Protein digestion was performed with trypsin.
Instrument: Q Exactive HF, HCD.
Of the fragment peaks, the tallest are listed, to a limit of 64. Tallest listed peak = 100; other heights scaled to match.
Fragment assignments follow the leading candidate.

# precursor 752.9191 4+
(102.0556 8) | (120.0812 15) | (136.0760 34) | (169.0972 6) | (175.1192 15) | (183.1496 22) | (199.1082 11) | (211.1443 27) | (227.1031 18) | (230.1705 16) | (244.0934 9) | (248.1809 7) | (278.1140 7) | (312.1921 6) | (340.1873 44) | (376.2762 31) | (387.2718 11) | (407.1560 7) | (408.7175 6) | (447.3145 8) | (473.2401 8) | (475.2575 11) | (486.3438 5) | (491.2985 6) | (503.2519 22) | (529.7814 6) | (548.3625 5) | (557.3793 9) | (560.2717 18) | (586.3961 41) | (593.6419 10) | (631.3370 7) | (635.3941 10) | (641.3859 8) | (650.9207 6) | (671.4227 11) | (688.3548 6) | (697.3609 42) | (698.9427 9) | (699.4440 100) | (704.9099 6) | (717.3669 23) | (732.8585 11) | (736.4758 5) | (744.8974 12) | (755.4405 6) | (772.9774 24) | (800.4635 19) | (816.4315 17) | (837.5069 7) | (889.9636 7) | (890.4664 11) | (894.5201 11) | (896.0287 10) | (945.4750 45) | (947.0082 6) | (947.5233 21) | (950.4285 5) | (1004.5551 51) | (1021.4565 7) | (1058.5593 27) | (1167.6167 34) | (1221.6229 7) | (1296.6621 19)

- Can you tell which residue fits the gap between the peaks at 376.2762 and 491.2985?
  The spacing of 115.0223 matches aspartate (D), whose residue mass is 115.0269.

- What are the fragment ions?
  [(376.2762, "y1"), (491.2985, "y2"), (586.3961, "y6++"), (650.9207, "y7++"), (699.4440, "y8++"), (772.9774, "y9++"), (837.5069, "y10++"), (894.5201, "y11++"), (717.3669, "b4"), (816.4315, "b5"), (945.4750, "b6"), (1058.5593, "b7"), (1221.6229, "b8"), (340.1873, "int(EPI)"), (407.1560, "int(YNE)"), (102.0556, "immonium E"), (120.0812, "immonium F"), (136.0760, "immonium Y"), (230.1705, "cleaved tag")]

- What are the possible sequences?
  {"(tmt)-QETEVELYNEFPEPIK(tmt)LDK(tmt)": 0.99}

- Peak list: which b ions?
  b4, b5, b6, b7 and b8.

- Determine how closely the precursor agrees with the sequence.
  The theoretical m/z is 752.9163, which gives an error of +3.7 ppm.